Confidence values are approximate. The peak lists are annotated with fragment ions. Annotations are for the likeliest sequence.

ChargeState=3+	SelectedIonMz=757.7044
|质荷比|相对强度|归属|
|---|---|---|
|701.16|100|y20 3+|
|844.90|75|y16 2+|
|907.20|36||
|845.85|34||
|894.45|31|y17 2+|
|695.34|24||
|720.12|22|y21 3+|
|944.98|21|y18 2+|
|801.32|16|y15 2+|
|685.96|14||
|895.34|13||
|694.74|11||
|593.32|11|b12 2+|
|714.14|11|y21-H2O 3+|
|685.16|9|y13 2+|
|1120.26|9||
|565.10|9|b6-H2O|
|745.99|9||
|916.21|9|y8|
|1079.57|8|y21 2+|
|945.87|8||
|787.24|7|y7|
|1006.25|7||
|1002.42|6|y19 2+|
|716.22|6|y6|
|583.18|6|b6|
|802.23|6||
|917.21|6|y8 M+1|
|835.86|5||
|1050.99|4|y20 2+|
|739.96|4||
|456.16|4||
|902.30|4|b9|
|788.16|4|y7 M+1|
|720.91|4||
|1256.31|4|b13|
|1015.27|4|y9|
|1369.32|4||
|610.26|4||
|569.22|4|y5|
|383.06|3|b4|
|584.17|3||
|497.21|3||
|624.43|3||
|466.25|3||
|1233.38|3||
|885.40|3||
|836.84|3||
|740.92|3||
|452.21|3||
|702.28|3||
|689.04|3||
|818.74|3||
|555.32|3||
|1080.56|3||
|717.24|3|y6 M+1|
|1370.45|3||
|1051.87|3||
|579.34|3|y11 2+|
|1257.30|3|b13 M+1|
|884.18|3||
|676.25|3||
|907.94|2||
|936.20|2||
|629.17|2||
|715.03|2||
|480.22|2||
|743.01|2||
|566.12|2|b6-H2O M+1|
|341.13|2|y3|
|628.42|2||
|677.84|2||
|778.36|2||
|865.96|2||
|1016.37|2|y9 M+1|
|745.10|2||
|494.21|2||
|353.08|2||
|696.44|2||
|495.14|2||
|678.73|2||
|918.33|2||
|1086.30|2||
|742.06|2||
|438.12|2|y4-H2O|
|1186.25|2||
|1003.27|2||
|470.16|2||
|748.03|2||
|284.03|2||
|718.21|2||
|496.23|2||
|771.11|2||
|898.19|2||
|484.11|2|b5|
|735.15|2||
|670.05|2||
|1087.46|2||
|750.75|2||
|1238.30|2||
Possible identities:
* IGPDTVSTMPDAAVEAFLDHGK, probability 0.99
Formula: C99H155N25O34S | Calculated monoisotopic mass: 2270.0889 Da | Bond coverage: 16 of 21 | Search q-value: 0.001 | Organism: Ceratopteris richardii | Measured neutral mass: 2270.091 Da | Order taken from the database: T8-M9, P10-D11, L18-D19, H20-K22

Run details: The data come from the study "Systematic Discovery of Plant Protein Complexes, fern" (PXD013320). The material is from Ceratopteris richardii. Experimental condition: run type: fraction series; material: frond extract; extract: native extract, size exclusion chromatography. The sample was digested using trypsin. Spectra from Orbitrap Fusion. The fragment scans are low resolution (about ±0.5 m/z).